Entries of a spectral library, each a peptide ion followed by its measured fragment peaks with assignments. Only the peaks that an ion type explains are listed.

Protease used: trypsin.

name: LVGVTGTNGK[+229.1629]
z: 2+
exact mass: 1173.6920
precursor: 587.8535
|mz|abundance|ion|
|---:|---:|---:|
|141.065|3|int(TG-H2O)|
|157.097|16|int(VG)|
|159.076|10|int(TG)|
|183.112|3|int(VT-H2O)|
|185.165|100|a_2|
|201.123|6|int(VT)|
|213.159|67|b_2|
|216.097|3|int(TN)|
|230.170|45|cleaved tag|
|240.134|13|int(GVT-H2O)|
|242.113|4|int(TGT-H2O)|
|256.165|4|int(VGV)|
|258.144|18|int(GVT)|
|260.123|4|int(TGT)|
|270.181|77|b_3|
|315.165|3|int(GVTG)|
|341.254|19|a_4|
|344.202|8|y_5-H2O 2+|
|344.698|3|y_5-NH3 2+|
|357.212|2|int(VGVT)|
|369.249|3|b_4|
|376.275|40|y_1|
|394.726|9|y_6-H2O 2+|
|433.296|71|y_2|
|530.313|11|y_3-NH3|
|547.339|60|y_3|
|630.376|2|y_4-H2O|
|631.360|4|y_4-NH3|
|648.386|31|y_4|
|687.397|9|y_5-H2O|
|688.381|8|y_5-NH3|
|705.407|67|y_5|
|788.443|13|y_6-H2O|
|789.431|8|y_6-NH3|
|806.455|92|y_6|
|905.523|4|y_7|
|944.536|4|y_8-H2O|
|945.518|4|y_8-NH3|
|962.544|23|y_8|
Certainty: very high, 99%